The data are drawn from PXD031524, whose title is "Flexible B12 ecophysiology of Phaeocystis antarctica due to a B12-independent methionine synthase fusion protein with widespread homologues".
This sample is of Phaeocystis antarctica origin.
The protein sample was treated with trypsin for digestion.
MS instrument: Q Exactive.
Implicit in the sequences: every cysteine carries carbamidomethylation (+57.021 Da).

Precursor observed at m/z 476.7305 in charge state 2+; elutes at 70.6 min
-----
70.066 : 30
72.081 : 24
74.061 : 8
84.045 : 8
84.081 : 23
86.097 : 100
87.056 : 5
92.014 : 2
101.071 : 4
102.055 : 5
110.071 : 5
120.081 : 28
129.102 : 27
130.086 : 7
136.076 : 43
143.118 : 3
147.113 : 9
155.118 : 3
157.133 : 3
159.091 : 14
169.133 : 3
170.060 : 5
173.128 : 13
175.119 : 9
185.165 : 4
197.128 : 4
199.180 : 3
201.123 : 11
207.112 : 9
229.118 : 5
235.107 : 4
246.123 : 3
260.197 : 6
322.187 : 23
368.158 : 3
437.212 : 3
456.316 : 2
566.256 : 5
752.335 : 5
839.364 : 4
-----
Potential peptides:
1) LSWEDFR [high]
Theoretical neutral mass: 951.4450 Da | Error: +1.5 ppm | Cleavages seen: 6 of 6 | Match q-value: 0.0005 | Observed mass: 951.446 Da
Fragment ions:
-----
70.066 : 30 unassigned
72.081 : 24 unassigned
74.061 : 8 unassigned
84.045 : 8 immonium E-H2O
84.081 : 23 unassigned
86.097 : 100 immonium L/I
87.056 : 5 unassigned
92.014 : 2 unassigned
101.071 : 4 unassigned
102.055 : 5 immonium E
110.071 : 5 unassigned
120.081 : 28 immonium F
129.102 : 27 unassigned
130.086 : 7 unassigned
136.076 : 43 unassigned
143.118 : 3 unassigned
147.113 : 9 unassigned
155.118 : 3 unassigned
157.133 : 3 unassigned
159.091 : 14 immonium W
169.133 : 3 unassigned
170.060 : 5 unassigned
173.128 : 13 a(2)
175.119 : 9 y(1)
185.165 : 4 unassigned
197.128 : 4 unassigned
199.180 : 3 unassigned
201.123 : 11 b(2)
207.112 : 9 unassigned
229.118 : 5 unassigned
235.107 : 4 unassigned
246.123 : 3 unassigned
260.197 : 6 unassigned
322.187 : 23 y(2)
368.158 : 3 y(5)-NH3^2
437.212 : 3 y(3)
456.316 : 2 unassigned
566.256 : 5 y(4)
752.335 : 5 y(5)
839.364 : 4 y(6)
-----